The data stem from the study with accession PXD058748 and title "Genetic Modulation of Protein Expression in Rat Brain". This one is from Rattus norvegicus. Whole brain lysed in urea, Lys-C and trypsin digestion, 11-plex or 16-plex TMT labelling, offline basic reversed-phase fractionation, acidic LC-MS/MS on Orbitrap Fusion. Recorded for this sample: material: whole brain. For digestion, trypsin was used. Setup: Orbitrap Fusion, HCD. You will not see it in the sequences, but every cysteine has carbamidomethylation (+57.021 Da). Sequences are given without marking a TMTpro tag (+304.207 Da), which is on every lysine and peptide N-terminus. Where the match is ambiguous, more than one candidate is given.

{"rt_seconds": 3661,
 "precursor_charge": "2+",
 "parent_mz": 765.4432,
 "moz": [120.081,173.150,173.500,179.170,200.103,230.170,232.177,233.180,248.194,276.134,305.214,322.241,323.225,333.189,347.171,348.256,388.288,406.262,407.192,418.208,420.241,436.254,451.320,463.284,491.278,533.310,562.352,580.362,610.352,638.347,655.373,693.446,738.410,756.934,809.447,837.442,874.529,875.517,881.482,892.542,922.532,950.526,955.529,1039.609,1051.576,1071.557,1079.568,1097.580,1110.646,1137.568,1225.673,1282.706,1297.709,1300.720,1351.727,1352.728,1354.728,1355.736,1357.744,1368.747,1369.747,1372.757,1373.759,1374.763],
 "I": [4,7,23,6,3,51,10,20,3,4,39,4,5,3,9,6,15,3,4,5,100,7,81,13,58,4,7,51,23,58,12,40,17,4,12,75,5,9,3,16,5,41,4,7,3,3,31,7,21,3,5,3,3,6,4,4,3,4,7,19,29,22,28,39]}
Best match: DAFQALEK, probability 99%
Modifications: only the fixed ones
Chemical formula: C57[13C]14H114N12[15N]4O20
Monoisotopic mass: 1528.8746 Da
Precursor error: -1.8 ppm
Explained intensity: 65%
Backbone bonds with an ion: 6 of 7
Species: Rattus norvegicus
Assigned peaks: 451.320 -> y1; 580.362 -> y2; 693.446 -> y3; 892.542 -> y5; 1039.609 -> y6; 1110.646 -> y7; 420.241 -> b1; 491.278 -> b2; 638.347 -> b3; 837.442 -> b5; 950.526 -> b6; 1079.568 -> b7; 562.352 -> y2-H2O; 874.529 -> y5-H2O; 875.517 -> y5-NH3; 463.284 -> a2; 610.352 -> a3; 809.447 -> a5; 922.532 -> a6; 1051.576 -> a7; 756.934 -> precursor-NH3 2+; 200.103 -> QA internal; 276.134 -> FQ internal; 347.171 -> AFQ internal; 418.208 -> AFQA internal; 120.081 -> imm. F; 305.214 -> tag ion